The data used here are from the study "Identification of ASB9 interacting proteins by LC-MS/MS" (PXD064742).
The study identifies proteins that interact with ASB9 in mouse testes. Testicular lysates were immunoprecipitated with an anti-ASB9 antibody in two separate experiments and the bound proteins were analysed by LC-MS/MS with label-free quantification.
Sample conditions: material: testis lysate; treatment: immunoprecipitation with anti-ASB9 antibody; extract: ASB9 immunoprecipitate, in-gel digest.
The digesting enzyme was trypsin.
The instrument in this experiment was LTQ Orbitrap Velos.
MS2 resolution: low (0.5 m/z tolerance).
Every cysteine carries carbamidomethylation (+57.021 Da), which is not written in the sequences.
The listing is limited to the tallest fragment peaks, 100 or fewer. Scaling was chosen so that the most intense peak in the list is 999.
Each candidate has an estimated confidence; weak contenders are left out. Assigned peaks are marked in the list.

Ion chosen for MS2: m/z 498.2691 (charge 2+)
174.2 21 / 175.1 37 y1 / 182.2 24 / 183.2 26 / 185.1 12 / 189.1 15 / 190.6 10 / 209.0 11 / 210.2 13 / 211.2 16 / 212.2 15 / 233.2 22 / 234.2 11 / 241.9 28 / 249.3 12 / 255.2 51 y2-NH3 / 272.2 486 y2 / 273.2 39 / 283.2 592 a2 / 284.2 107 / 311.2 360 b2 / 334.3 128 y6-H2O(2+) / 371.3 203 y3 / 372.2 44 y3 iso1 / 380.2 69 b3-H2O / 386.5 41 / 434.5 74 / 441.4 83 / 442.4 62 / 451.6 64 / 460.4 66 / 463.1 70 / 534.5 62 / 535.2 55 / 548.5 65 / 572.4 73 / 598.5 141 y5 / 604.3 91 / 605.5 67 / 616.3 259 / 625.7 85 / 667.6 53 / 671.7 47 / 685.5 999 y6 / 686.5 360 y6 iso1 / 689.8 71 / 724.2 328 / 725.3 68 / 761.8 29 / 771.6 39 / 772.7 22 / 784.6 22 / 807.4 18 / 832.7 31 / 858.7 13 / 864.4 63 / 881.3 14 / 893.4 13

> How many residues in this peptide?
Its length is 8 residues.

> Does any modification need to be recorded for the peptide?
Negative.

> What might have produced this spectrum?
YFSVQVPR, high